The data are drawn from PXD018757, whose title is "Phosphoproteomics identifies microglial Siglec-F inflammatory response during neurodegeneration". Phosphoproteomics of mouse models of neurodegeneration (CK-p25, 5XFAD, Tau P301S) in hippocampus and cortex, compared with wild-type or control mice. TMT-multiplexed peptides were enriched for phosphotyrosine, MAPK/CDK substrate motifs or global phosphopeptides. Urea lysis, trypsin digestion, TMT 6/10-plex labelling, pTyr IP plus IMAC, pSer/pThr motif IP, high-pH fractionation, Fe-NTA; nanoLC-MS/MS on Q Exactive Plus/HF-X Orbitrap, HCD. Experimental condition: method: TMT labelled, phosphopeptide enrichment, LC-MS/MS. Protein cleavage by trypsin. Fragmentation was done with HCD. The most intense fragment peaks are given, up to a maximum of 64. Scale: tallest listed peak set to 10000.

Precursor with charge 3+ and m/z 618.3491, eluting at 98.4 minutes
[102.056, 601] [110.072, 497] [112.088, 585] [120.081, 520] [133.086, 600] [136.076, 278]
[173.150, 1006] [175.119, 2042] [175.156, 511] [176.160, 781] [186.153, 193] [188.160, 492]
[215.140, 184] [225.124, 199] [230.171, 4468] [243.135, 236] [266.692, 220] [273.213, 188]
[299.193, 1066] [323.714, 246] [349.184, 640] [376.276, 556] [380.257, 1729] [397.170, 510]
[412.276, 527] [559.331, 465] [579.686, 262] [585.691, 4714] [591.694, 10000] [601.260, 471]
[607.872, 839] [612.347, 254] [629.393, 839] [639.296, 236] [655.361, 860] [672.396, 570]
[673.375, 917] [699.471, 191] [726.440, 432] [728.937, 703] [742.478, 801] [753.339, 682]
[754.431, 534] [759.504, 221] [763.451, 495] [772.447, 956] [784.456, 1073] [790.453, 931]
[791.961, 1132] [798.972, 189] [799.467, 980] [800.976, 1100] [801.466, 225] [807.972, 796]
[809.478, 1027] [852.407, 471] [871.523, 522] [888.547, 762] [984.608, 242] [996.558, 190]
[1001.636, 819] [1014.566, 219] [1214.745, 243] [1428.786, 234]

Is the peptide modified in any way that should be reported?
Yep: a TMT 6/10/11-plex tag on the N-terminus, phosphorylation on S1 and a TMT 6/10/11-plex tag on K10.

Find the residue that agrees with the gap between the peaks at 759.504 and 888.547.
A gap of 129.043 fits glutamate (E), residue mass 129.043.

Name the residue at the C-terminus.
Arginine, written R.

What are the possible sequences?
[+229.1629]-S[+79.9663]LENVLEINK[+229.1629]R
Confidence: secure, 99%

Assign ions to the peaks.
102.056 imm E | 112.088 imm R-NH3 | 175.119 y1 | 230.171 whole tag | 266.692 y2(2+) | 323.714 y3(2+) | 380.257 y4(2+) | 397.170 b1 | 412.276 b2-H3PO4 | 585.691 p-H3PO4(3+) | 607.872 y8(2+) | 612.347 p-H2O(3+) | 629.393 y3-NH3 | 639.296 b3 | 655.361 b4-H3PO4 | 672.396 y9(2+) | 728.937 y10(2+) | 742.478 y4-NH3 | 753.339 b4 | 754.431 b5-H3PO4 | 759.504 y4 | 852.407 b5 | 871.523 y5-NH3 | 888.547 y5 | 984.608 y6-NH3 | 996.558 b7-H3PO4 | 1001.636 y6 | 1214.745 y8